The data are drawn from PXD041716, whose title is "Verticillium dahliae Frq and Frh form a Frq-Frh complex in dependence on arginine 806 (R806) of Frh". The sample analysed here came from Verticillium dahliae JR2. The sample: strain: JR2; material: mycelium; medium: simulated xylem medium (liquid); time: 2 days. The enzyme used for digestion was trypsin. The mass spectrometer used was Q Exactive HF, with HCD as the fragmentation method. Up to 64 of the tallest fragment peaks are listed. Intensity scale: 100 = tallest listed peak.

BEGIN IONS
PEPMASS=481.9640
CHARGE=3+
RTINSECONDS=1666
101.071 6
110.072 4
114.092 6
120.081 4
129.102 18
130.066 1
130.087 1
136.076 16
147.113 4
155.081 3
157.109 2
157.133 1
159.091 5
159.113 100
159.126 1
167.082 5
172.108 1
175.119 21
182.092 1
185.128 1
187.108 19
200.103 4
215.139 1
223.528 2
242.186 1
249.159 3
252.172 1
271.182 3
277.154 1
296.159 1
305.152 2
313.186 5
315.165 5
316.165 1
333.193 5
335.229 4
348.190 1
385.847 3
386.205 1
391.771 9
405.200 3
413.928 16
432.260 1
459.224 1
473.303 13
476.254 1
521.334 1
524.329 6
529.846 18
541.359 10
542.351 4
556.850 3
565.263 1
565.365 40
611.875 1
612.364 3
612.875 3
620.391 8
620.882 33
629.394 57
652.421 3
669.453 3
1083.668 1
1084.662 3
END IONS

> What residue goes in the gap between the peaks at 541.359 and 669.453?
The spacing of 128.094 matches lysine (K), whose residue mass is 128.095.

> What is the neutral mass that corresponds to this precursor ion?
From (m/z − 1.00728) × 3 we get 1442.870 Da.

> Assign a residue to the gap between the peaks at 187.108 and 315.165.
gap=128.057; residue=glutamine (Q); residue mass=128.059

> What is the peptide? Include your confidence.
SVQALYLKPLRR (confidence 99%)

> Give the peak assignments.
175.119	y1
541.359	y4
271.182	y4(2+)
669.453	y5
335.229	y5(2+)
391.771	y6(2+)
473.303	y7(2+)
529.846	y8(2+)
565.365	y9(2+)
629.394	y10(2+)
187.108	b2
315.165	b3
386.205	b4
157.109	y1-H2O
524.329	y4-NH3
652.421	y5-NH3
521.334	y8-NH3(2+)
556.850	y9-NH3(2+)
620.882	y10-NH3(2+)
159.113	a2
157.133	internal AL-CO
172.108	internal QA-CO
185.128	internal AL
200.103	internal QA
242.186	internal LK
249.159	internal LY-CO
277.154	internal LY
313.186	internal QAL
348.190	internal ALY
476.254	internal QALY
101.071	imm(Q)
136.076	imm(Y)

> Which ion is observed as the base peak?
The ion at m/z 159.113 is a2, corresponding to the first 2 residues (SV), charge 1+, minus CO.

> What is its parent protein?
Small ribosomal subunit protein uS10m (VDGE_06601, A0A444RVL1), residues 63 to 74 (other genes whose proteins hold it: 1).

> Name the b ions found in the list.
b2, b3 and b4.